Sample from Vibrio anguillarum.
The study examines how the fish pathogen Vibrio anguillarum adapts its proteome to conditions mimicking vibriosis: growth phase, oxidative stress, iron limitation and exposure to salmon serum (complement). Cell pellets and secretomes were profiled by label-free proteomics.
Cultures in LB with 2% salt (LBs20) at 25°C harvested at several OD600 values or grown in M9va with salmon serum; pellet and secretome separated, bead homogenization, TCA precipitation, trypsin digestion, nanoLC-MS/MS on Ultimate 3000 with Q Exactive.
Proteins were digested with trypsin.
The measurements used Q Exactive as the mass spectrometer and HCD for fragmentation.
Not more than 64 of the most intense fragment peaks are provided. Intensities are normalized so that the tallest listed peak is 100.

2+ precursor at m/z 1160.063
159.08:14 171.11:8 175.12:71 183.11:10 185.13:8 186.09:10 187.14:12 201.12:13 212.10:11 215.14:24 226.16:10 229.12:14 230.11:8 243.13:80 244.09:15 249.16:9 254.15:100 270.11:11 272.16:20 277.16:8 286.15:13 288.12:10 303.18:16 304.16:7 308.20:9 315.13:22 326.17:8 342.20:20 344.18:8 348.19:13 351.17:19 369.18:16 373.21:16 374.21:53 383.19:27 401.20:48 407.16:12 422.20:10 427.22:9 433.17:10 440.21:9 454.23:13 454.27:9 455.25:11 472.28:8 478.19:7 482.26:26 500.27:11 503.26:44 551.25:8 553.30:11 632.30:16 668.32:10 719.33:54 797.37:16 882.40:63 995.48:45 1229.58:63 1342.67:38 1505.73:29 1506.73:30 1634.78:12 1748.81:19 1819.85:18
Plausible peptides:
1. GTLEVANEYLAYLYSEEAQR - 0.99
Modifications: none
Bond coverage: 17 of 19
Marked peaks:
159.08 14 b2
171.11 8 int VA
175.12 71 y1
183.11 10 unassigned
185.13 8 int LA
186.09 10 int AN
187.14 12 int TL-CO
201.12 13 int EV-CO
212.10 11 unassigned
215.14 24 int TL
226.16 10 unassigned
229.12 14 int EV
230.11 8 unassigned
243.13 80 int LE
244.09 15 int NE
249.16 9 int YL-CO
254.15 100 b3-H2O
270.11 11 unassigned
272.16 20 b3
277.16 8 int YL
286.15 13 y2-NH3
288.12 10 unassigned
303.18 16 y2
304.16 7 unassigned
308.20 9 unassigned
315.13 22 int ANE
326.17 8 int TLE-H2O
342.20 20 int LEV
344.18 8 int TLE
348.19 13 int YLA
351.17 19 unassigned
369.18 16 unassigned
373.21 16 a4
374.21 53 y3
383.19 27 b4-H2O
401.20 48 b4
407.16 12 int NEY
422.20 10 unassigned
427.22 9 unassigned
433.17 10 unassigned
440.21 9 unassigned
454.23 13 unassigned
454.27 9 unassigned
455.25 11 unassigned
472.28 8 a5
478.19 7 int ANEY
482.26 26 b5-H2O
500.27 11 b5
503.26 44 y4
551.25 8 unassigned
553.30 11 b6-H2O
632.30 16 y5
668.32 10 b7-NH3
719.33 54 y6
797.37 16 b8-NH3
882.40 63 y7
995.48 45 y8
1229.58 63 y10
1342.67 38 y11
1505.73 29 y12
1506.73 30 y12 isotope
1634.78 12 y13
1748.81 19 y14
1819.85 18 y15